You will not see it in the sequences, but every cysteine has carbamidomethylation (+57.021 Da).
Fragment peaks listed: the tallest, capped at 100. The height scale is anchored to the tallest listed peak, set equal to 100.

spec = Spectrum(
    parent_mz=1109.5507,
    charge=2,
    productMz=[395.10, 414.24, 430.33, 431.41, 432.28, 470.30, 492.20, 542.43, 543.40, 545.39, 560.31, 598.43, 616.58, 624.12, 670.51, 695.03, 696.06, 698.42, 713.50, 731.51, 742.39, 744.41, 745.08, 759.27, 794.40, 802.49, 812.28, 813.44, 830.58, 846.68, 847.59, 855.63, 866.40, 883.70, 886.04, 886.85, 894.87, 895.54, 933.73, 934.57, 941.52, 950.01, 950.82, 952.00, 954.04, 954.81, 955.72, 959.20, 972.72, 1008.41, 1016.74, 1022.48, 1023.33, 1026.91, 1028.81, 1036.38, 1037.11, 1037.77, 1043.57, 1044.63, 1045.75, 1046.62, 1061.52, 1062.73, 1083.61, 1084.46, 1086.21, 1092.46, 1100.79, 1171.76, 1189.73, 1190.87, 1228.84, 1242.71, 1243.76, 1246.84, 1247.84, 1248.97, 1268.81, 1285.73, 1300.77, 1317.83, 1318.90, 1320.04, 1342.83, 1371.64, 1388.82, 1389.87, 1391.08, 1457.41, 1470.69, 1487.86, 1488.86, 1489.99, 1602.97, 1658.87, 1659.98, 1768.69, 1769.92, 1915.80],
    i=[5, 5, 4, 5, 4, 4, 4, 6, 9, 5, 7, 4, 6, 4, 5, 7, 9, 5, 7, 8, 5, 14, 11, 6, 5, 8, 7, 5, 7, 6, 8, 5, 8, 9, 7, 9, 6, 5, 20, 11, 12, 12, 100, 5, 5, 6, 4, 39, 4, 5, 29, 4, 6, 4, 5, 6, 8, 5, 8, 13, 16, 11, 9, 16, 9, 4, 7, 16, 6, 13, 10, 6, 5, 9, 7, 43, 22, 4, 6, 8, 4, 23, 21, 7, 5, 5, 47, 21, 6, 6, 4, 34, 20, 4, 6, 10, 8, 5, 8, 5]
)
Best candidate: SVDQGEDVAAGKQSSAKQEGVK
Confidence: 99%
Modified residues: none
Formula: C90H152N28O37
Monoisotopic mass: 2217.0873 Da
Explained intensity: 50%
From protein: PDZ domain-containing protein 8 (Pdzd8, B9EJ80)
Location: 631-652
Precursor neutral mass: 2217.087 Da
Order not shown by the fragments: S1-V2, G5-E6, S15-K17, E19-K22
Assigned peaks:
- y4-H2O, 414.24
- b4, 430.33
- y4, 432.28
- b5-NH3, 470.30
- y5-H2O, 542.43
- y5-NH3, 543.40
- y5, 560.31
- b6-H2O, 598.43
- y6-H2O, 670.51
- y14++, 695.03
- y7-NH3, 742.39
- y15++, 744.41
- y8, 846.68
- y9, 933.73
- y9 13C, 934.57
- y19++, 959.20
- y20++, 1016.74
- y10-H2O, 1043.57
- y10-NH3, 1044.63
- y10, 1061.52
- parent-H2O++, 1100.79
- y11-H2O, 1171.76
- y11, 1189.73
- y11 13C, 1190.87
- y12, 1246.84
- y12 13C, 1247.84
- b13, 1285.73
- y13-NH3, 1300.77
- y13, 1317.83
- y13 13C, 1318.90
- y14, 1388.82
- y14 13C, 1389.87
- y15, 1487.86
- y15 13C, 1488.86
- y16, 1602.97
- b17, 1658.87
- b17 13C, 1659.98
- b18-NH3, 1769.92

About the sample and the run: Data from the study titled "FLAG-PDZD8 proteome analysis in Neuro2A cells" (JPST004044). The sample material stems from Mus musculus. Sample conditions: strain: Neuro2A; material: cells; extract: FLAG immunoprecipitate. Digestion: trypsin. Tandem mass spectra were obtained on LTQ Orbitrap. Low-resolution MS/MS; allow 0.5 m/z on fragment masses.